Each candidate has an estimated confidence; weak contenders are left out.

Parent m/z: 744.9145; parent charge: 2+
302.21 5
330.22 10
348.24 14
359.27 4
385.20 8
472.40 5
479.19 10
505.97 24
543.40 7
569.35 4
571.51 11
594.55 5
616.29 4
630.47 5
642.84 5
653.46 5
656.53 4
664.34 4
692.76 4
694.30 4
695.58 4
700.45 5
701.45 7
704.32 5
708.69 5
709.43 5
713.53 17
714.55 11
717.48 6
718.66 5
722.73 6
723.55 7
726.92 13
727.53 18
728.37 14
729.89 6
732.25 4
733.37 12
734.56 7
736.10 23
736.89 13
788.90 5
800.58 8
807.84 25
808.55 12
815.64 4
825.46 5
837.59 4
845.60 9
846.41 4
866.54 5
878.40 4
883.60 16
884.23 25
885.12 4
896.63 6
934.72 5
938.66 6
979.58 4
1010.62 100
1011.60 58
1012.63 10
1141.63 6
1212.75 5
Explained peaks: y3 (359.27), y4 (472.40), y5 (543.40), y6 (656.53), y7 (713.53), y8 (800.58), y10 (1010.62), y10++ (505.97), y11 (1141.63), y11++ (571.51), y12 (1212.75), b3 (348.24), b4 (479.19), y9-NH3 (896.63), b3-H2O (330.22), prec-H2O++ (736.10), y10 M+1 (1011.60)
Likeliest peptide: EFAMPLSGLALAIR 99%
Monoisotopic mass: 1487.8170 Da; Precursor error: -1.7 ppm; Explained intensity: 47%; Backbone bonds with an ion: 9 of 13; Observed mass: 1487.814 Da; Order not fixed by the main ion series: E1-F2, P5-L6, A12-R14

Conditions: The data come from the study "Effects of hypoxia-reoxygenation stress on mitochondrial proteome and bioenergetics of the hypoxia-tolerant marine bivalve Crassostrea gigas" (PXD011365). Material from Magallana gigas was analysed. Conditions of this sample: material: gill mitochondria; extract: phosphoprotein-enriched mitochondrial proteins. Enzymatic digestion was performed using trypsin. Fragment tolerance: 0.5 m/z.